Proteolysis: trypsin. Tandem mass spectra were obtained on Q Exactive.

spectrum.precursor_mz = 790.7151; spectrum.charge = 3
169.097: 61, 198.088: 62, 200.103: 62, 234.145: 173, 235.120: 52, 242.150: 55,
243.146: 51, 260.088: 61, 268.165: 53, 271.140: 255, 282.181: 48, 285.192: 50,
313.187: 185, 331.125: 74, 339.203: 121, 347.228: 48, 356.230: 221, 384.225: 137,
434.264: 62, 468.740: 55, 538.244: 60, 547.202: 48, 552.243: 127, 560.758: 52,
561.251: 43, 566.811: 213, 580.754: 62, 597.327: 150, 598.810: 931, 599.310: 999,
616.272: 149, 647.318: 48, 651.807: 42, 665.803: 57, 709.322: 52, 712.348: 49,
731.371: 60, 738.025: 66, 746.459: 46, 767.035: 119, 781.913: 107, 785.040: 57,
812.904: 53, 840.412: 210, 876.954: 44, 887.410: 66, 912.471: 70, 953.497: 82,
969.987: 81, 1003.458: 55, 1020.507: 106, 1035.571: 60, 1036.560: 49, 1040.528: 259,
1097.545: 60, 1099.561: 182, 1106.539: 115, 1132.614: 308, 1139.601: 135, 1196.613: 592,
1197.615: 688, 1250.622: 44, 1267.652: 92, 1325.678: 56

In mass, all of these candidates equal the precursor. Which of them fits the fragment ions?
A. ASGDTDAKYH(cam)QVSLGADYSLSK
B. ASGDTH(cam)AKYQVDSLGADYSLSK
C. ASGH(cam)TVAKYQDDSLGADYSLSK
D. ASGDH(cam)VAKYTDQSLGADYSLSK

Which one? A, ASGDTDAKYH(cam)QVSLGADYSLSK. Number of matched b and y ions: 24 for A, 15 for B, 12 for C and 14 for D.

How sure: fairly high, 90%
Peaks accounted for: [(198.09, "b3-H2O"), (234.15, "y2"), (242.15, "internal LGA"), (260.09, "internal SGD"), (331.13, "b4"), (347.23, "y3"), (434.26, "y4"), (468.74, "y9-NH3++"), (547.20, "b6"), (552.24, "b10++"), (597.33, "y5"), (616.27, "b11++"), (665.80, "b12++"), (709.32, "b13++"), (712.35, "y6"), (731.37, "y13++"), (738.03, "y20+++"), (767.04, "y21+++"), (785.04, "parent-NH3+++"), (812.90, "y14++"), (840.41, "y8"), (876.95, "y15++"), (887.41, "b17++"), (912.47, "y16++"), (953.50, "y9"), (969.99, "y17++"), (1003.46, "b19-H2O++"), (1020.51, "y18++"), (1040.53, "y10"), (1106.54, "y20++"), (1139.60, "y11"), (1250.62, "y12-NH3"), (1267.65, "y12")]